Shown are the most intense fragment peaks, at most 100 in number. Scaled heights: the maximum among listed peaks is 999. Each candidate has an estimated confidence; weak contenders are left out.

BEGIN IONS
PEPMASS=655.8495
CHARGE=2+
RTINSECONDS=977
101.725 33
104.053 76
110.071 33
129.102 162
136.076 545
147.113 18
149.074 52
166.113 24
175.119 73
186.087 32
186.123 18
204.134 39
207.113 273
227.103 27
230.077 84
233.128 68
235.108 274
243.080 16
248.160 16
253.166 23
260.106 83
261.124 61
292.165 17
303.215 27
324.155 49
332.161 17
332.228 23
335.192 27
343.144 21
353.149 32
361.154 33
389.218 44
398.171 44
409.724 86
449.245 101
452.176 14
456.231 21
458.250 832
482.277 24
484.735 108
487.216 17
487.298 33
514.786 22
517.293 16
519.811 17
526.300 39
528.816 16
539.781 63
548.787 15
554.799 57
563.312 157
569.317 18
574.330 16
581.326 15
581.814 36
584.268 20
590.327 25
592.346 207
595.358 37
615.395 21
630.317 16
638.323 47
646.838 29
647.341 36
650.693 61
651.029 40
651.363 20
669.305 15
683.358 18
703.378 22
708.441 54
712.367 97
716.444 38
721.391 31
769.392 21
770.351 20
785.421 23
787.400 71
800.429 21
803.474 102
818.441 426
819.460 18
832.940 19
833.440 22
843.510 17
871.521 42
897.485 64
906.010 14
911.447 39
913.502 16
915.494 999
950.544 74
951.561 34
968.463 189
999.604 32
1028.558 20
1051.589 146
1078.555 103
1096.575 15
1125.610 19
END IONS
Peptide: MQTFSTKAQLR
Match probability: 90%
Modified residues: none
Monoisotopic mass: 1309.6813 Da
Error: +2.4 ppm
Matched intensity: 12%
Bonds covered: 8 of 10
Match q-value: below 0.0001
From protein: Pantothenate synthetase (panC, B2UND0)
Residues: 1-11
Order not shown by the fragments: A8-L10
Peaks accounted for:
- y(1), 175.119
- y(4), 487.298
- y(5), 615.395
- y(6), 716.444
- y(7), 803.474
- y(8), 950.544
- y(9), 1051.589
- y(9)^2, 526.300
- y(10)^2, 590.327
- b(2), 260.106
- b(3), 361.154
- y(9)-H2O^2, 517.293
- y(10)-H2O^2, 581.326
- y(10)-NH3^2, 581.814
- b(2)-NH3, 243.080
- b(3)-H2O, 343.144
- p-H2O^2, 646.838
- imm(M), 104.053
- p-H2O^2 M+1, 647.341
Probably mixed in: AYYPPEPYKGK/2 at m/z 656.83, with y(1) 147.113, y(2) 204.134, b(2) 235.108, y(3) 332.228, b(3) 398.171, y(5) 592.346, y(6) 721.391, y(7) 818.441, y(8) 915.494, y(9) 1078.555

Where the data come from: The sample was taken from Akkermansia muciniphila ATCC BAA-835. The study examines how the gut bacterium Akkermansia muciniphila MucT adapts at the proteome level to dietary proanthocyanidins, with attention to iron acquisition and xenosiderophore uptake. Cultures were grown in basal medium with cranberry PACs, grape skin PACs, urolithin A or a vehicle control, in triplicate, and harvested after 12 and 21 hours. Sample conditions: strain: MucT (ATCC BAA-835); material: cells; medium: basal medium; treatment: vehicle control; time: 21 h. Cleavage enzyme: trypsin. Which instrument and fragmentation? Orbitrap Exploris 480 and HCD.